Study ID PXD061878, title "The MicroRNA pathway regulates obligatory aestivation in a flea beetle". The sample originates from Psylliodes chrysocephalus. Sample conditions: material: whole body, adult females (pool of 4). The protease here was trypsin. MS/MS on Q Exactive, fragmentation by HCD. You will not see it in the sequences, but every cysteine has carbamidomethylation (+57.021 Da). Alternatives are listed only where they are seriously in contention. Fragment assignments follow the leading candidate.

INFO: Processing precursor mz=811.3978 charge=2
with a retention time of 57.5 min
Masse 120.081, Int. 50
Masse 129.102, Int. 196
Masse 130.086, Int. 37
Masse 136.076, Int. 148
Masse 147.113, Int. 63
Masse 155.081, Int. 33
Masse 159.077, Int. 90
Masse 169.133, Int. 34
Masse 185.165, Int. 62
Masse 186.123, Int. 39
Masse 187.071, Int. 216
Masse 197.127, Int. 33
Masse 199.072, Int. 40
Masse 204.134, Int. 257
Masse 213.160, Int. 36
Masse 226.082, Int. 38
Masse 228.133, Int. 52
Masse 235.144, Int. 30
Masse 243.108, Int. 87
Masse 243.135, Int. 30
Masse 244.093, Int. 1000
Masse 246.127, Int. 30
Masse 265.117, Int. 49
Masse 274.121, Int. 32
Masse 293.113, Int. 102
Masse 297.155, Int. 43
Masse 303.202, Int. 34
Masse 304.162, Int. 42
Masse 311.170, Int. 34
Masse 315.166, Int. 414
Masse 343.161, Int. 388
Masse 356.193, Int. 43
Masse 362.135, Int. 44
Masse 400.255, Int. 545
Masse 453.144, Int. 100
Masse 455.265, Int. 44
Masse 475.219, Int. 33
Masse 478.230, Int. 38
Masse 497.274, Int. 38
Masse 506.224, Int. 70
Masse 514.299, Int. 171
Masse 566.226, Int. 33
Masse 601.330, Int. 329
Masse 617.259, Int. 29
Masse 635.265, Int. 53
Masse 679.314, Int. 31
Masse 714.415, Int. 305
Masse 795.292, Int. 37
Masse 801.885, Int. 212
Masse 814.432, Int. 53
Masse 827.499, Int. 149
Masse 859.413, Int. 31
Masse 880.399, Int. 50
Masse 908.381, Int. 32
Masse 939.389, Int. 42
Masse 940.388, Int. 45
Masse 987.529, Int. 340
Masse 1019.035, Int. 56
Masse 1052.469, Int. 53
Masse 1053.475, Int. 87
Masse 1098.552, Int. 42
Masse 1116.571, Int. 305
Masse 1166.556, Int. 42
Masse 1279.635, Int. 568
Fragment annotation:
ion	m/z
y1 +K	147.113
y2 +G	204.134
y3 +V	303.202
y4 +P	400.255
y5 +N	514.299
y6 +S	601.330
y7 +L	714.415
y8 +I	827.499
y9 +C	987.529
y10 +E	1116.571
y11 +Y	1279.635
b2 +DA	187.071
b3 +G	244.093
b4 +V	343.161
b5 +Y	506.224
b6 +E	635.265
b7 +C	795.292
b8 +I	908.381
y1-H2O	129.102
y1-NH3	130.086
y2-H2O	186.123
y5-NH3	497.274
y10-H2O	1098.552
b3-H2O	226.082
b6-H2O	617.259
a2	159.077
a4	315.166
a5	478.230
int. PV-CO	169.133
int. PV	197.127
int. AGV	228.133
int. CI-CO	246.127
int. YE-CO	265.117
int. CI	274.121
int. YE	293.113
int. NPV	311.170
int. YEC	453.144
int. YECI	566.226
immonium Y	136.076
Potential peptides:
* DAGVYECILSNPVGK | 99%
Mods: only the fixed ones | Bonds covered: 13 of 14 | Protein's organism: Psylliodes chrysocephalus | Neutral mass: 1620.781 Da | Residues whose order the peaks leave open: D1-A2